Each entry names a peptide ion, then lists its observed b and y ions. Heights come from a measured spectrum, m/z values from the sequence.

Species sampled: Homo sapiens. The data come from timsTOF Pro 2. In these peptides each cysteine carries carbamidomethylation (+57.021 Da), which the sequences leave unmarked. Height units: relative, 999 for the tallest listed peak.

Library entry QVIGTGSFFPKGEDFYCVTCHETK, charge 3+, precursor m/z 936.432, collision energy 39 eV
341.218(520) = b3
514.262(112) = y4
517.723(489) = y8²⁺
610.327(387) = b12²⁺
674.293(540) = y5
775.340(999) = y6
935.909(112) = y15²⁺
937.478(102) = b9
1009.443(479) = y16²⁺
1034.439(367) = y8
1082.977(296) = y17²⁺
1126.493(408) = y18²⁺
1155.004(510) = y19²⁺
1197.503(112) = y9
1205.528(571) = y20²⁺
1234.038(133) = y21²⁺
1290.580(500) = y22²⁺
1344.571(255) = y10
1610.785(122) = b15

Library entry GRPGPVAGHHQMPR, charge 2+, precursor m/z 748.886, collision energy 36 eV
531.271(520) = y4
668.330(999) = y5
1129.568(633) = y10
1186.590(141) = y11
1283.643(281) = y12
1322.653(746) = b13

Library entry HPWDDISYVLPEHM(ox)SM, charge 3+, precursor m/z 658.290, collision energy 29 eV
374.144(524) = y6²⁺
384.126(524) = y3
430.686(674) = y7²⁺
521.185(137) = y4
650.227(250) = y5
651.252(924) = b5
747.280(999) = y6
764.336(125) = b6
851.368(125) = b7
860.364(575) = y7
912.406(599) = b15²⁺
959.432(425) = y8
1014.432(162) = b8
1113.500(637) = b9
1122.496(437) = y9

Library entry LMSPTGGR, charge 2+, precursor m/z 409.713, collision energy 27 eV
289.162(203) = y3
390.210(346) = y4
487.262(886) = y5
530.264(75) = b5
574.294(999) = y6
705.335(511) = y7

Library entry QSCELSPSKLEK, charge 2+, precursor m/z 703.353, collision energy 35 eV
376.129(379) = b3
701.419(344) = y6
788.451(896) = y7
901.535(999) = y8
1030.578(999) = y9
1190.609(758) = y10

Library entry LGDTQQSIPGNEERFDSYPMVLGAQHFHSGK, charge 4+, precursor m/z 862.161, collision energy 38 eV
456.228(835) = y8²⁺
484.738(999) = y9²⁺
515.246(581) = b5
643.305(149) = b6
704.861(403) = y13²⁺
730.337(522) = b7
786.393(164) = y14²⁺
829.909(373) = y15²⁺
843.421(164) = b8
968.470(403) = y9
1103.529(194) = y19²⁺
1302.108(656) = y23²⁺

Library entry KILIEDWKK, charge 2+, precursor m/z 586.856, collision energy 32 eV
275.208(769) = y2
355.270(964) = b3
461.287(840) = y3
576.314(442) = y4
597.397(256) = b5
705.357(778) = y5
712.424(477) = b6
818.441(424) = y6
898.503(88) = b7
931.525(999) = y7
1026.598(336) = b8
1044.609(310) = y8

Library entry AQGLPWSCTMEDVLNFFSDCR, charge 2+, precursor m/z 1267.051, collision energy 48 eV
335.150(854) = y2
370.208(854) = b4
537.209(644) = y4
653.341(338) = b6
684.277(628) = y5
945.388(999) = y7
1157.541(854) = y9
1272.568(161) = y10
1475.629(790) = b13
1633.698(161) = y13

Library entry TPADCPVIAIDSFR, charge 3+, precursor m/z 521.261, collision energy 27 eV
385.172(314) = b4
409.219(335) = y3
524.246(414) = y4
545.202(293) = b5
637.330(71) = y5
642.255(285) = b6
708.367(999) = y6
741.324(200) = b7
821.452(193) = y7
854.408(71) = b8

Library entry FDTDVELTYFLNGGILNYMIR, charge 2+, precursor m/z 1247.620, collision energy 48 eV
419.243(925) = y3
820.372(999) = b7
921.420(888) = b8
1150.604(370) = y10
1263.688(370) = y11
1344.636(888) = b11

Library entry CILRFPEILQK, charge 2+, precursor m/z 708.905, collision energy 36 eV
275.171(493) = y2
388.255(329) = y3
543.307(278) = b4
690.376(278) = b5
727.435(405) = y6
916.471(455) = b7
1029.555(164) = b8
1142.639(557) = b9
1143.688(999) = y9

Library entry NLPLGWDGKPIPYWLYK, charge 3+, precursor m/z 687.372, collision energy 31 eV
310.176(164) = y2
325.187(377) = b3
423.260(197) = y3
435.231(459) = y6²⁺
540.300(360) = y8²⁺
681.372(180) = b6
811.922(999) = y13²⁺
868.464(982) = y14²⁺
869.456(819) = y6
916.990(802) = y15²⁺
1079.592(426) = y8
1264.709(180) = y10